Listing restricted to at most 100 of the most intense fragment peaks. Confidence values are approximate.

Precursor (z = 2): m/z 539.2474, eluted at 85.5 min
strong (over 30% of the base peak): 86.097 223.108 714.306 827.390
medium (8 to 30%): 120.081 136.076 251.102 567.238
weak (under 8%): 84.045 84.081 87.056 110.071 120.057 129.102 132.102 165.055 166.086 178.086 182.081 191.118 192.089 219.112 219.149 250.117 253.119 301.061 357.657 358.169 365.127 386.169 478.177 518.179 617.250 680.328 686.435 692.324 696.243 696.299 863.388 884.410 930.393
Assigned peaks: 166.09 y1; 253.12 y2; 714.31 y6; 827.39 y7; 251.10 b2; 696.30 y6-H2O; 223.11 a2; 191.12 int. AF-CO; 219.11 int. AF; 84.05 imm. E-H2O; 86.10 imm. L/I; 87.06 imm. N; 120.08 imm. F; 136.08 imm. Y
Likeliest peptide: SYLNEAFSF - 80%
Neutral mass: 1076.480 Da

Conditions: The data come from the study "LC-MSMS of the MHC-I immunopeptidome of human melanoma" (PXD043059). Sample source (organism): Homo sapiens. Digestion enzyme: none used. Tandem mass spectra were obtained on orbitrap.